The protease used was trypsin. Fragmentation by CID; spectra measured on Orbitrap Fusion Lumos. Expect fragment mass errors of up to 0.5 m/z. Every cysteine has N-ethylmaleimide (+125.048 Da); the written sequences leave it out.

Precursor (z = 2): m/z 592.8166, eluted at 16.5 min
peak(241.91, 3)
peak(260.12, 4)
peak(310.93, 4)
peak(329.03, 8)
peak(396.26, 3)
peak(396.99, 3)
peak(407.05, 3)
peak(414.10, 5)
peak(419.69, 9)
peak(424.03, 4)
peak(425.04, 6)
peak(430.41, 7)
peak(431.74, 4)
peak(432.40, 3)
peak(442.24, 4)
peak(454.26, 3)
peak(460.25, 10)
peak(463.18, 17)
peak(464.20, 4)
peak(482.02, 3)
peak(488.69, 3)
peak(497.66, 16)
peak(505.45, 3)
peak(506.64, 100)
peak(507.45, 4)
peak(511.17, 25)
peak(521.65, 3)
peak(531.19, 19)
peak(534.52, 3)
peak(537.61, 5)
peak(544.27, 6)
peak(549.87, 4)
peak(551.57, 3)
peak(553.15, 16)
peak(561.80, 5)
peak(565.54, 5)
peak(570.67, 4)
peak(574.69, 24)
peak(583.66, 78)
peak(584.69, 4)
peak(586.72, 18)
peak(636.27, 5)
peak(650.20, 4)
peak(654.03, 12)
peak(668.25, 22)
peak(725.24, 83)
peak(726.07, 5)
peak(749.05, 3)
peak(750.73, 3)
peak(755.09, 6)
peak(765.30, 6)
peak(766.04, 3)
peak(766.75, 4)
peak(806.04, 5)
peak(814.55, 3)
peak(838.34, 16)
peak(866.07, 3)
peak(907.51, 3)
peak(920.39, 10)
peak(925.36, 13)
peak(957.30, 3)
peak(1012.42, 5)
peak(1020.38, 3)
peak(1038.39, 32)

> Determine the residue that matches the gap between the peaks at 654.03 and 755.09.
Peak-to-peak difference 101.06; matches threonine (T), residue mass 101.05.

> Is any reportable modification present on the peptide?
No, none to report.

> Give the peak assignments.
y(2) +LK 260.12 | y(5) +TGL 531.19 | y(6) +H 668.25 | y(7) +G 725.24 | y(8) +L 838.34 | y(8)++ 419.69 | y(9) +S 925.36 | y(10) +S 1012.42 | y(10)++ 506.64 | b(5) 460.25 | b(7) +GH 654.03 | b(8) +T 755.09 | b(11) +GLL 1038.39 | y(6)-H2O 650.20 | y(10)-H2O++ 497.66 | b(3)-H2O 241.91 | b(4)-H2O 329.03 | b(11)-H2O 1020.38 | y(9)++ or b(10)++ 463.18 | precursor-H2O++ 583.66 | y(7) isotope 726.07

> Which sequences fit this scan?
GDSSLGHTGLLK
Confidence in the match: secure

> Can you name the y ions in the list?
y2, y5, y6, y7, y8, y9 and y10.

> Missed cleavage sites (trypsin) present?
None were missed.